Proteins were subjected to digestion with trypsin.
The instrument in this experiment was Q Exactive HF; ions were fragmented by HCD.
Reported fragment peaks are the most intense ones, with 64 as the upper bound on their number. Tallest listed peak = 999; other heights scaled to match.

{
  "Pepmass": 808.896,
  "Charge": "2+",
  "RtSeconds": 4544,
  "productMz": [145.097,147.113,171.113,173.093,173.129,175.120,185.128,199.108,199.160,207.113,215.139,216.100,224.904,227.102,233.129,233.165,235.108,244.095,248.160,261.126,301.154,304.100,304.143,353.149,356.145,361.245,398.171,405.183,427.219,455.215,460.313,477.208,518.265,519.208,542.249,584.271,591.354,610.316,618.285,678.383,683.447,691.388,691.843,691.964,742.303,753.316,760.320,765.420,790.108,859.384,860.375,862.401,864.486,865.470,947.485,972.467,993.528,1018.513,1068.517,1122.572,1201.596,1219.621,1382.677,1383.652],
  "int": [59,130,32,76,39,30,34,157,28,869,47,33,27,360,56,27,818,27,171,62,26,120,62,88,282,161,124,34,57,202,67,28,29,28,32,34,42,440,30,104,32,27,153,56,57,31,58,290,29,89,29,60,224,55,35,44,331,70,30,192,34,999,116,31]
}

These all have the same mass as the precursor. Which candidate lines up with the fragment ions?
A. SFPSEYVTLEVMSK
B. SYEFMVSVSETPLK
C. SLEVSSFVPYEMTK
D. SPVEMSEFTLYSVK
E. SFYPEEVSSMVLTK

The answer is E, SFYPEEVSSMVLTK. b and y ions matched in the spectrum: 5 for A, 1 for B, 2 for C, 2 for D and 17 for E.

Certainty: high, 99%
Fragment annotation: 147.113 [y1], 199.108 [internal PE-CO], 207.113 [a2], 215.139 [internal LT], 227.102 [internal PE], 233.129 [internal YP-CO], 235.108 [b2], 248.160 [y2], 261.126 [internal YP], 356.145 [internal PEE], 361.245 [y3], 398.171 [b3], 405.183 [internal VSSM], 455.215 [internal PEEV], 460.313 [y4], 477.208 [b4-H2O], 519.208 [internal YPEE], 542.249 [internal PEEVS], 591.354 [y5], 610.316 [y11²⁺], 678.383 [y6], 691.843 [y12²⁺], 753.316 [b6], 765.420 [y7], 864.486 [y8], 993.528 [y9], 1122.572 [y10], 1219.621 [y11], 1382.677 [y12]